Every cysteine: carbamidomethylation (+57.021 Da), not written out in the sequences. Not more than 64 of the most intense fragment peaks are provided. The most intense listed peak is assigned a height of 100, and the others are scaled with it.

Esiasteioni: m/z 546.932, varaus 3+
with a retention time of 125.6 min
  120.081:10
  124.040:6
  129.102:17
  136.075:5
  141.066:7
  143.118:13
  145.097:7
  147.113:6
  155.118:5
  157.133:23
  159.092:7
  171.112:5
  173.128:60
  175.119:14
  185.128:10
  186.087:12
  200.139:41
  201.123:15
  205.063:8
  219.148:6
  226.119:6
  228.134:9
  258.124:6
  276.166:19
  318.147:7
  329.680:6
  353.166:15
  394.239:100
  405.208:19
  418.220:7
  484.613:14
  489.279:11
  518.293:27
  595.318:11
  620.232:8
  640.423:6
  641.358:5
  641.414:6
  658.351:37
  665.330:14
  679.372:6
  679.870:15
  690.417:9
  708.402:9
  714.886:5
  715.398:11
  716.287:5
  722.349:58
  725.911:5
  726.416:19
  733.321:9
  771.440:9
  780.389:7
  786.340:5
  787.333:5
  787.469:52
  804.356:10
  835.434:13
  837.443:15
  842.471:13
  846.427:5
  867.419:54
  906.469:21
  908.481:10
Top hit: ANETM(ox)GIALGM(ox)IETR (high, 99%)
Chemical formula: C66H115N19O25S2
Calculated monoisotopic mass: 1637.7753 Da
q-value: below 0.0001
Peak identities: {"y6": 722.349, "y6-CH4SO": 658.351, "y4": 518.293, "y8": 906.469, "y3": 405.208, "y2": 276.166, "y6-NH3++": 353.166, "y5": 665.330, "y1": 175.119, "y7": 835.434, "y8-CH4SO": 842.471, "b2": 186.087, "b8": 804.356, "y7-CH4SO": 771.440, "b7": 733.321, "b6": 620.232, "y7++": 418.220, "int(M(ox)GI)": 318.147, "b7-NH3": 716.287, "b8-NH3": 787.333, "b8-H2O": 786.340}

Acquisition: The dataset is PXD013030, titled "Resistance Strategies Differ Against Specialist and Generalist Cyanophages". Conditions of this sample: organism: Synechococcus; treatment: cyanophage infection. The sample was digested using trypsin. Fragmentation: HCD; instrument: Q Exactive.